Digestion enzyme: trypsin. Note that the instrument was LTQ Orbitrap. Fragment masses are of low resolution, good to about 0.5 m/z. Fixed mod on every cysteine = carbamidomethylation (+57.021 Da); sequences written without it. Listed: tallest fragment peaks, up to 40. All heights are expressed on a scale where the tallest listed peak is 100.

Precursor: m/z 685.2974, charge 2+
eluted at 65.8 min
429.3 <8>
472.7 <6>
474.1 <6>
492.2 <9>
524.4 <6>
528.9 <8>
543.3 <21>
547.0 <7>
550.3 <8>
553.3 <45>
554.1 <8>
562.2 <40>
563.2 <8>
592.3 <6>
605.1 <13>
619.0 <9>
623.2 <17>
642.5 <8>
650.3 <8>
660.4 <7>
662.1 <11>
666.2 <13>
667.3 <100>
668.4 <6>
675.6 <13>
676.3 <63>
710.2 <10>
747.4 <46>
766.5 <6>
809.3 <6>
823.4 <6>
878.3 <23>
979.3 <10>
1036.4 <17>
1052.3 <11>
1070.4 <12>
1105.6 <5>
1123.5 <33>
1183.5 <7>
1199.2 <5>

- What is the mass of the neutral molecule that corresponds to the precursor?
  Neutral mass: 1368.580 Da; formula: (m/z − 1.00728) × 2.

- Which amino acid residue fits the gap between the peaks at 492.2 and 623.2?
  The interval measures 131.0 and matches methionine (M), residue mass 131.0.

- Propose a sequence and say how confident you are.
  DMSGTMGFNEFK(+6)
Posterior probability: 0.99

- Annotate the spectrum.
  429.3  y3
474.1  b5-H2O
492.2  b5
543.3  y4
553.3  y10-H2O++
562.2  y10++
605.1  b6-H2O
619.0  y11-H2O++
623.2  b6
662.1  b7-H2O
676.3  p-H2O++
747.4  y6
809.3  b8-H2O
878.3  y7
979.3  y8
1036.4  y9
1052.3  b10-H2O
1070.4  b10
1105.6  y10-H2O
1123.5  y10

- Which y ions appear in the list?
  y3, y4, y6, y7, y8, y9 and y10.

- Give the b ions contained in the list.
  b5, b6 and b10.

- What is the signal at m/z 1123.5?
  The peak at m/z 1123.5 is y10: the last 10 residues (SGTMGFNEFK), charge 1+.